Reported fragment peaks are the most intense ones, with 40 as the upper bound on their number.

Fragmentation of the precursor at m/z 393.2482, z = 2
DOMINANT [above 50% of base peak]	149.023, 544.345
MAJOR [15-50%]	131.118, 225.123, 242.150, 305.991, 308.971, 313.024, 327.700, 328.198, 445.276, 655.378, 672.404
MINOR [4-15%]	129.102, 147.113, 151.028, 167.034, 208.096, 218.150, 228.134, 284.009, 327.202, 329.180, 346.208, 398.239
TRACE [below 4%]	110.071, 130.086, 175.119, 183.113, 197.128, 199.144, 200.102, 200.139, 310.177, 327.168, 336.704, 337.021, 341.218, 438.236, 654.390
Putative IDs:
1. LQVVQAK (0.99)
Elemental formula: C35H64N10O10; Calculated mass: 784.4807 Da; Mass error: +1.5 ppm; Bonds covered: 6 of 6; Taxon: Homo sapiens; Observed mass: 784.482 Da; Order taken from the database: none
Fragment matches: 147.113 [y1 +K] | 218.150 [y2 +A] | 346.208 [y3 +Q] | 445.276 [y4 +V] | 544.345 [y5 +V] | 672.404 [y6 +Q] | 336.704 [y6++] | 242.150 [b2 +LQ] | 341.218 [b3 +V] | 129.102 [y1-H2O] | 130.086 [y1-NH3] | 200.139 [y2-H2O] | 328.198 [y3-H2O] | 329.180 [y3-NH3] | 655.378 [y6-NH3] | 225.123 [b2-NH3] | 199.144 [internal-VV] | 200.102 [internal-QA] | 228.134 [internal-QV] | 327.202 [internal-QVV] | 398.239 [internal-VVQA]

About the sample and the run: The sample derives from Homo sapiens. Proteins were subjected to digestion with trypsin. MS/MS fragmentation: HCD.